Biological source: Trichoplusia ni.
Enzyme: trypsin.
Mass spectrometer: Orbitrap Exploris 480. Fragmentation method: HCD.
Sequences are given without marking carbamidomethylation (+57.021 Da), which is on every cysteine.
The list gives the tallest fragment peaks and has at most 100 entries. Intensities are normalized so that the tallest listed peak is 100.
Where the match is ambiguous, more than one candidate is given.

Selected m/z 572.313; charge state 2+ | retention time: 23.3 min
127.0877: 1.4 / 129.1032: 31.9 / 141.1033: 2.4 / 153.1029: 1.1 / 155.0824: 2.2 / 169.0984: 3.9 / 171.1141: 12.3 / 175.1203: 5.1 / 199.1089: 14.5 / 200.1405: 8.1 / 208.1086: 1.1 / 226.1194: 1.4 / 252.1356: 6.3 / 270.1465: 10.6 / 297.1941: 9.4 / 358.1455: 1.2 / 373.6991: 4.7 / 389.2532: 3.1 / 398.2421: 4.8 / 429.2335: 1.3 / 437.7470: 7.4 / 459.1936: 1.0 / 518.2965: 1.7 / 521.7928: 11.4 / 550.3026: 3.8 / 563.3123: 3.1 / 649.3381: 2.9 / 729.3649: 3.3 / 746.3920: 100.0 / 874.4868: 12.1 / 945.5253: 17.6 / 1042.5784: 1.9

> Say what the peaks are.
746.3920 y6, 945.5253 y8, 199.1089 b2, 171.1141 a2, 874.4868 y7, 521.7928 y9++, 270.1465 b3, 297.1941 PAK internal, 200.1405 AK internal, 437.7470 y7++, 252.1356 b3-H2O, 175.1203 y1, 398.2421 b4, 373.6991 y6++, 169.0984 PA internal, 729.3649 y6-NH3, 389.2532 y3, 563.3123 precursor-H2O++, 649.3381 y5, 141.1033 PA-CO internal, 1042.5784 y9, 518.2965 y4, 429.2335 y7-NH3++, 358.1455 PME internal, 459.1936 PMET internal

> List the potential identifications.
TPAKPMETLR (99%)

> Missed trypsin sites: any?
Zero.

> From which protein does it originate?
RE1-silencing transcription factor-like isoform X4 (LOC113493546, A0A7E5VGK3), residues 663 to 672.

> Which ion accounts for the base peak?
Assignment for m/z 746.3920: y6, i.e. the last 6 residues (PMETLR), charge 1+.